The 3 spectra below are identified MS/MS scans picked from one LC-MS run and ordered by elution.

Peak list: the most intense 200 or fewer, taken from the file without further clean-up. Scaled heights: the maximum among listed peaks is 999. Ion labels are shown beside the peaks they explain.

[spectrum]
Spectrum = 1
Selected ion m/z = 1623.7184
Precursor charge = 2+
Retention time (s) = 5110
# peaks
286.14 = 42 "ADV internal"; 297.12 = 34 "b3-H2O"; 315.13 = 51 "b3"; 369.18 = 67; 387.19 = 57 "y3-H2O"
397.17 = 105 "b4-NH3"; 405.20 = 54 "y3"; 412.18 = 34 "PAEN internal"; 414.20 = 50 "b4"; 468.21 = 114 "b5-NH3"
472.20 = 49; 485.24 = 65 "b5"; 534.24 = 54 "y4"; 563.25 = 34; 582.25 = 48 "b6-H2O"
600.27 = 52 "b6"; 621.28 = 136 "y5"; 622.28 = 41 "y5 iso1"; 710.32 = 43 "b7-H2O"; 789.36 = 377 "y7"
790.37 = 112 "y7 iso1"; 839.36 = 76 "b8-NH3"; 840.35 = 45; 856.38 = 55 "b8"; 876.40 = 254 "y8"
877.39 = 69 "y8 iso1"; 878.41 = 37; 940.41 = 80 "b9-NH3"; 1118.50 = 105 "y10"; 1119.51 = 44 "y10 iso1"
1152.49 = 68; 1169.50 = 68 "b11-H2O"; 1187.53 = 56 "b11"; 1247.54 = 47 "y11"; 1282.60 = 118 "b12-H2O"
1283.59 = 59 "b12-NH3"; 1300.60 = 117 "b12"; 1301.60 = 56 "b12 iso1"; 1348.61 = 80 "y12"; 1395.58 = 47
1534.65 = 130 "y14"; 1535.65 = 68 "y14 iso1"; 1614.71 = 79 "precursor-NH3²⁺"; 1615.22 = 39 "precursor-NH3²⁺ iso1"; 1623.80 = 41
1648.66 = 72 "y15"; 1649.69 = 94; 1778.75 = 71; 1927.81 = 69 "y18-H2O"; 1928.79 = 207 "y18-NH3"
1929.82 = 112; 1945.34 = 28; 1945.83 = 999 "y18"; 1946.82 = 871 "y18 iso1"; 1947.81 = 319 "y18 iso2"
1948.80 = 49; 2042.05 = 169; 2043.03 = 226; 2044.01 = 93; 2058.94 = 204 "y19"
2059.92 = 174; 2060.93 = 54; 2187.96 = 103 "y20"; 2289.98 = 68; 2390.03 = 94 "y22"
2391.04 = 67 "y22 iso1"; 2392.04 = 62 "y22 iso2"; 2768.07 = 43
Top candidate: QADVADQQTTELPAENGETENQSPASEEEK selected as M+1
Estimated probability: 98%
Mods: none
Intensity explained: 80%
Protein: Non-histone chromosomal protein HMG-14 (Hmgn1, P18608)
Organism: Mus musculus
Order not shown by the fragments: Q1-D3, P13-E15, G17-E18, N21-Q22, P24-A25, E28-K30

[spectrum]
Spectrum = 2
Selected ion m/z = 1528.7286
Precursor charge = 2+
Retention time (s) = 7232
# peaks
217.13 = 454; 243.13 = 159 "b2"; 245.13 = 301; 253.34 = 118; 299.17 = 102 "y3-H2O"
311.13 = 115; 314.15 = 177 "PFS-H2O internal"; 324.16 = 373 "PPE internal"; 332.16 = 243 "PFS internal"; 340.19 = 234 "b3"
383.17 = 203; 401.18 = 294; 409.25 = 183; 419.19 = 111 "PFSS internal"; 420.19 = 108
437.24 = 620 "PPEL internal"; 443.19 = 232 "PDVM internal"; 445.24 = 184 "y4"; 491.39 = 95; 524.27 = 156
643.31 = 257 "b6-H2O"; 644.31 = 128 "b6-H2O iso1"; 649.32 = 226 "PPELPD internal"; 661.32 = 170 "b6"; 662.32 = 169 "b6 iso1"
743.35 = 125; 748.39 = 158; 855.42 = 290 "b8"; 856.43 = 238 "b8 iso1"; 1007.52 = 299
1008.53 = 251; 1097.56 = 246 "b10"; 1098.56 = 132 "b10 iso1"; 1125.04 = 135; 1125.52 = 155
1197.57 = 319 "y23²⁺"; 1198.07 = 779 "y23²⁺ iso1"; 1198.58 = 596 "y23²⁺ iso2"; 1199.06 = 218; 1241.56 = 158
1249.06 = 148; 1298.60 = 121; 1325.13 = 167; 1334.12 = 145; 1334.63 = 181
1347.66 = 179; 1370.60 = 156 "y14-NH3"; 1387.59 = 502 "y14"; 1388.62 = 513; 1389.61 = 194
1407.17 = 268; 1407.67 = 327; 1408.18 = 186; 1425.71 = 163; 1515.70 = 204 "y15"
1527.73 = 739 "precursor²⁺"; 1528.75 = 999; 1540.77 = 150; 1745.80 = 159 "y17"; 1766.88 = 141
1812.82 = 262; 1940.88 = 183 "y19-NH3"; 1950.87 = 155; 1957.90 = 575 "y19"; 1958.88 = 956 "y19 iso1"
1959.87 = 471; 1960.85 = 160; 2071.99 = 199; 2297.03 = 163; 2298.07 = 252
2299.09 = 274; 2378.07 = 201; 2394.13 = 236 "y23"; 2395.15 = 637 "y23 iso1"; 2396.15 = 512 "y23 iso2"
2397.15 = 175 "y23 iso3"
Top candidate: IEPFSSPPELPDVMKPQDSGGSANEQAVQ selected as M+2
Estimated probability: 90%
Mods: none
Intensity explained: 54%
Protein: Elongin-B (Elob, P62869)
Organism: Mus musculus
Order not shown by the fragments: I1-E2, F4-S6, E9-L10, P11-D12, V13-M14, P16-E25, Q26-Q29

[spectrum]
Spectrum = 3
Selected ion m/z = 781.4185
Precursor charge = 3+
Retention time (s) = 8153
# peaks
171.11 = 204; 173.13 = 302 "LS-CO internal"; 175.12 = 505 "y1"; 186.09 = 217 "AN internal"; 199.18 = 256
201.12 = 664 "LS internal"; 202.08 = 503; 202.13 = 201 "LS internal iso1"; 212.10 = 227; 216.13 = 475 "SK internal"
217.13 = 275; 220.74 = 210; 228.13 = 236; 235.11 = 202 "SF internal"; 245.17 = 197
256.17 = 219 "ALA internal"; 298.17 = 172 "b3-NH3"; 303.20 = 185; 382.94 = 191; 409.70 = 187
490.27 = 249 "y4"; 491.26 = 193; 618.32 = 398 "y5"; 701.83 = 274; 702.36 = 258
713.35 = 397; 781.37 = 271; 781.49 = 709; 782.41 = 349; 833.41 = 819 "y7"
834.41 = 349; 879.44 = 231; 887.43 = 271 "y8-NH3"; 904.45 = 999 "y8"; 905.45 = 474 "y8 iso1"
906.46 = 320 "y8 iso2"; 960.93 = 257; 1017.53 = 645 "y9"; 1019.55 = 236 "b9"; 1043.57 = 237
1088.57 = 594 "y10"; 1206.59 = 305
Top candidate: VSKPFEAFLSFALANTQDTVR selected as M+1
Estimated probability: 90%
Mods: none
Intensity explained: 55%
Protein: DnaJ homolog subfamily C member 16 (Dnajc16, Q80TN4)
Organism: Mus musculus
Order not shown by the fragments: V1-L9, S10-F11, N15-T16, D18-V20

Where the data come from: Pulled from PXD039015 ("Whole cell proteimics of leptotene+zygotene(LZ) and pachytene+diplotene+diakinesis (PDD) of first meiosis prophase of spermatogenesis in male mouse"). The sample originates from Mus musculus. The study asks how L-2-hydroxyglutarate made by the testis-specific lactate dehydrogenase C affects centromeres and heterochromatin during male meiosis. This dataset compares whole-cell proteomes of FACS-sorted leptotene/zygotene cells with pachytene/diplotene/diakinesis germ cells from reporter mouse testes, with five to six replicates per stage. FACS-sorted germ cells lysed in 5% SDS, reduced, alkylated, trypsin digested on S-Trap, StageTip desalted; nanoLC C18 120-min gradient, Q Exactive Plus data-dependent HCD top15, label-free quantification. Proteins were cut into peptides with trypsin. Instrument: Q Exactive Plus (fragmentation by HCD).